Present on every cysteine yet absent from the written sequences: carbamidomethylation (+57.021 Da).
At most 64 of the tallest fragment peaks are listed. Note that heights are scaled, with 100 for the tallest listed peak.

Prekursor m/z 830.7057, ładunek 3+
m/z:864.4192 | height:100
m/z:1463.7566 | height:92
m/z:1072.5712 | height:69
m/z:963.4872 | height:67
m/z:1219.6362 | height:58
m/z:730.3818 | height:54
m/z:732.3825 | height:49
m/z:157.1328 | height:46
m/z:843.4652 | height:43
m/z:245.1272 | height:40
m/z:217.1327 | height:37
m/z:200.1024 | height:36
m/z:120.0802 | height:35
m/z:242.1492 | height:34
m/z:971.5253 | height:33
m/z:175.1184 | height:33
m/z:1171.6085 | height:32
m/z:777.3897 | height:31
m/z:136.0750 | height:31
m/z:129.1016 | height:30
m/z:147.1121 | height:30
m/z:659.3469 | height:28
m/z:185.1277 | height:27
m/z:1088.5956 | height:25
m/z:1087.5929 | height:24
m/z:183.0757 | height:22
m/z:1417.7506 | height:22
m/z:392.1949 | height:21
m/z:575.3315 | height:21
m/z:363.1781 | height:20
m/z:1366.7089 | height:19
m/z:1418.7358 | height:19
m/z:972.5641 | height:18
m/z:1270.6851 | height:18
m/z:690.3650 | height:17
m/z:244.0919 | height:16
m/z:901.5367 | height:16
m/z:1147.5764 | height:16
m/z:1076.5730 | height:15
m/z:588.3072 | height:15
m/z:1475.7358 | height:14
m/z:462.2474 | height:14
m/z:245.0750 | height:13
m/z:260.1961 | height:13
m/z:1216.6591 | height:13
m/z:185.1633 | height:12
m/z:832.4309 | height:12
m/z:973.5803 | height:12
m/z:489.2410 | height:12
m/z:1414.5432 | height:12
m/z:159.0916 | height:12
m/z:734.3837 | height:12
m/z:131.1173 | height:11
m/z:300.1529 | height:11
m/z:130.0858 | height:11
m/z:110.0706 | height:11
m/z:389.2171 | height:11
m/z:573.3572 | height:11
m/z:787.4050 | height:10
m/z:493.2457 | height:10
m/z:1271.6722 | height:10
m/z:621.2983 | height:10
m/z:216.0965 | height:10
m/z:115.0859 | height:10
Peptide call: AASNESFGYNEDEIVSSDIVGMR
Assignment confidence: 90%
Chemical formula: C104H160N28O41S | Calculated mass: 2489.1016 Da | Backbone bonds with an ion: 9 of 22 | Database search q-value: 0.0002 | Observed mass: 2489.095 Da | Stretches of unproven order: A1-E13, G21-M22
Fragment matches: y1 (175.12), y3 (363.18), y4 (462.25), y5 (575.33), y6 (690.37), y7 (777.39), y8 (864.42), y9 (963.49), y10 (1076.57), b13 (1414.54), a2 (115.09), immonium F (120.08), immonium Y (136.08)

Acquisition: Experimental condition: organism: human gut metagenome; material: feces (ex vivo cultured gut microbiota). Proteins were proteolysed with trypsin. Tandem mass spectra were obtained on Orbitrap Exploris 480 by means of HCD fragmentation.